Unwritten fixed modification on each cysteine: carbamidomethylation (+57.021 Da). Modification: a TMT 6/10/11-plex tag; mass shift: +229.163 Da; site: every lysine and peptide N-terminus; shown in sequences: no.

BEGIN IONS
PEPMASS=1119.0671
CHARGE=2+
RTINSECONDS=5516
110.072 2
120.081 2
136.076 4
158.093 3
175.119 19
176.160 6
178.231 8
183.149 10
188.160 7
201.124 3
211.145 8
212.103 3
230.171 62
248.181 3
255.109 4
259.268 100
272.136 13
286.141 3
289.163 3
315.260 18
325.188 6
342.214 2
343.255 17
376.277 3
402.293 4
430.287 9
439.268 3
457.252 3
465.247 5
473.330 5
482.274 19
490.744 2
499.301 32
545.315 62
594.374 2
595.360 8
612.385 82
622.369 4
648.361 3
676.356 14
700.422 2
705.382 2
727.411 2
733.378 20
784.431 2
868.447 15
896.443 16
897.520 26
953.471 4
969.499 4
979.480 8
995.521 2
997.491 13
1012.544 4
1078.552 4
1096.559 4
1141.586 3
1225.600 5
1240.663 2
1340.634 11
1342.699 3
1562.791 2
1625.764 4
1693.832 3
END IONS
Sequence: LSDMGYTVEDLGDIPINR
Estimated confidence: very strong
Chemical formula: C94[13C]4H158N23[15N]O33S
Monoisotopic mass: 2236.1248 Da
Precursor error: -2.3 ppm
Share of listed intensity explained: 76%
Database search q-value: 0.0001
Protein match: Arginase (rocF, P39138)
Taxon: Bacillus subtilis
Measured neutral mass: 2236.120 Da
Peak identities: immonium Y = 136.08, y1-NH3 = 158.09, y1 = 175.12, IP-CO internal = 183.15, TV internal = 201.12, IP internal = 211.15, cleaved tag = 230.17, y2-NH3 = 272.14, DLG internal = 286.14, y2 = 289.16, a1 = 315.26, PIN internal = 325.19, b1 = 343.26, a2 = 402.29, b2 = 430.29, y4-NH3 = 482.27, y4 = 499.30, b3 = 545.32, y5-NH3 = 595.36, y5 = 612.39, a4 = 648.36, b4 = 676.36, a5 = 705.38, y6 = 727.41, b5 = 733.38, y7 = 784.43, a6 = 868.45, b6 = 896.44, y8 = 897.52, a7 = 969.50, b7-H2O = 979.48, y9-NH3 = 995.52, b7 = 997.49, y9 = 1012.54, b8-H2O = 1078.55, b8 = 1096.56, y10 = 1141.59, b9 = 1225.60, y11 = 1240.66, b10 = 1340.63, b13 = 1625.76

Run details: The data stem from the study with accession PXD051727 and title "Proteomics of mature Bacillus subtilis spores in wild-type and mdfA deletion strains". Species: Bacillus subtilis PY79. Experimental condition: strain: PY79; material: mature spores; extract: high pH reversed-phase peptide fraction; fraction: 3. The protein sample was treated with trypsin for digestion. The peptides were measured on Orbitrap Fusion.